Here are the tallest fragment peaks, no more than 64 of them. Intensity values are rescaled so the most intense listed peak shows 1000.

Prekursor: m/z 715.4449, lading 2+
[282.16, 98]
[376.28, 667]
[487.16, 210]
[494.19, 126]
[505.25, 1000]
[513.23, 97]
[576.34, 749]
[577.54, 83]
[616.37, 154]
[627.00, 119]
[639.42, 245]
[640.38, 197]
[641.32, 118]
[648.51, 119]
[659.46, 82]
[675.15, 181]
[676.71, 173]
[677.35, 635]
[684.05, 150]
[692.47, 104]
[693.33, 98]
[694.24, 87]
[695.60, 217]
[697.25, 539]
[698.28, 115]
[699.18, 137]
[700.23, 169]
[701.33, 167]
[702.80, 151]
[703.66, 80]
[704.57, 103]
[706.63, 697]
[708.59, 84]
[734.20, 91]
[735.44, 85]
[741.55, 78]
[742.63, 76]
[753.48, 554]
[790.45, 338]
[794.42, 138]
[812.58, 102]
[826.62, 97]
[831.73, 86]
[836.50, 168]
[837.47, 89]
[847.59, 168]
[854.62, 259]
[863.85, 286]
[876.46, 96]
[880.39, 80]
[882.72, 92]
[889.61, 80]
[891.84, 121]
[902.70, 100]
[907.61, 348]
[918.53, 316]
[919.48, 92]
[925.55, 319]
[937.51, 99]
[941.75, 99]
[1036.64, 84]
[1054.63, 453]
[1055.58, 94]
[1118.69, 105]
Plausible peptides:
1. VVISLQLTAEK(+229.16), 99%
Molecular formula: C62[13C]4H117N14[15N]O19
Precursor mass error: -0.2 ppm
Explained intensity: 54%
Taxon: Homo sapiens
Precursor neutral mass: 1428.875 Da
Matched peaks:
m/z 376.28: y1
m/z 505.25: y2
m/z 576.34: y3
m/z 577.54: y3 M+1
m/z 616.37: y9 2+
m/z 677.35: y4
m/z 706.63: p-H2O 2+
m/z 753.48: b7
m/z 790.45: y5
m/z 836.50: b8-H2O
m/z 854.62: b8
m/z 907.61: b9-H2O
m/z 918.53: y6
m/z 919.48: y6 M+1
m/z 925.55: b9
m/z 1036.64: b10-H2O
m/z 1054.63: b10
m/z 1055.58: b10 M+1
m/z 1118.69: y8

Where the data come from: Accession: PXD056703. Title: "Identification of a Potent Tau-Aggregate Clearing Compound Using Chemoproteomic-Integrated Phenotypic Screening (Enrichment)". The biological source of the sample is Homo sapiens. The sample: strain: SH-SY5Y; material: cell lysate; extract: streptavidin enrichment of probe-labelled proteins. Cleavage enzyme: trypsin. Fragmentation: CID; instrument: Orbitrap Fusion Lumos. Expect fragment mass errors of up to 0.5 m/z.